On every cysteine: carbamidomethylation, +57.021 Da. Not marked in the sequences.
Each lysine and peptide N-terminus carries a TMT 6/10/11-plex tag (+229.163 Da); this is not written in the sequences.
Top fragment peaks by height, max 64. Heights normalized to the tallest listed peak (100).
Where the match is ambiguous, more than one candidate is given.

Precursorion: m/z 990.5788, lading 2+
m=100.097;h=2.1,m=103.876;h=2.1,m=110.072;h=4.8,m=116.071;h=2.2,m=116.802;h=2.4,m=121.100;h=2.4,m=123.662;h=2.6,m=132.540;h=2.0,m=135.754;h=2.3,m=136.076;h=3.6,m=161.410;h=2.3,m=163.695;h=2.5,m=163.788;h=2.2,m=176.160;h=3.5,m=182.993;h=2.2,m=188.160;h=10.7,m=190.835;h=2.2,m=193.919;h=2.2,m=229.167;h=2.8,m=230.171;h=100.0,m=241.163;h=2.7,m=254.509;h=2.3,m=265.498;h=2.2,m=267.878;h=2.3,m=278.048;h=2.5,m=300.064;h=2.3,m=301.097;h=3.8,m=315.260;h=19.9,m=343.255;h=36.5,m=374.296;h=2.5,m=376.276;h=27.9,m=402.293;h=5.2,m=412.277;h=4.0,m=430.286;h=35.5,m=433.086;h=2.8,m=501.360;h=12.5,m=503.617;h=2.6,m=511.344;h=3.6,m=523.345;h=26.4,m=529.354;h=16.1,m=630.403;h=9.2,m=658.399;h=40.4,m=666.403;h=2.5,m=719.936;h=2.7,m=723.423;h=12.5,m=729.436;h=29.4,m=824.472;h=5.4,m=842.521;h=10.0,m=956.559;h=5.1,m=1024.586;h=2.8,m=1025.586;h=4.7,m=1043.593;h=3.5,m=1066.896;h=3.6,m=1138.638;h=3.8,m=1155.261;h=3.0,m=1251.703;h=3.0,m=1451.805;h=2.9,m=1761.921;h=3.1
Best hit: LSVEALNSLTGE[Methyl]FK - 90%
Modified residues: methylation on E12
Molecular formula: C84[13C]8H152N18[15N]2O27
Mass error: +4.3 ppm
Intensity explained: 81%
Bonds covered: 13 of 13
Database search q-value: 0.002
Protein match: Creatine kinase M-type (Ckm, P07310)
Location: 157-170
Neutral mass: 1979.143 Da
Stretches of unproven order: none
Annotated peaks: 376.276 -> y1, 523.345 -> y2, 666.403 -> y3, 723.423 -> y4, 824.472 -> y5, 1024.586 -> y7, 1138.638 -> y8, 1451.805 -> y11, 343.255 -> b1, 430.286 -> b2, 529.354 -> b3, 658.399 -> b4, 729.436 -> b5, 842.521 -> b6, 956.559 -> b7, 1043.593 -> b8, 412.277 -> b2-H2O, 511.344 -> b3-H2O, 1025.586 -> b8-H2O, 315.260 -> a1, 402.293 -> a2, 501.360 -> a3, 630.403 -> a4, 230.171 -> whole tag

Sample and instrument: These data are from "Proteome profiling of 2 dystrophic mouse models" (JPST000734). Species of origin: Mus musculus. Conditions of this sample: strain: C57BL/6 background; material: tibialis anterior muscle; health: mixed: healthy and Duchenne muscular dystrophy models; time: 16 weeks of age; multiplexed genotypes: wild type, mdx, mdx52 (3 mice each); fraction: IEF fraction 72. The digesting enzyme was trypsin. The instrument in this experiment was Q Exactive; ions were fragmented by HCD.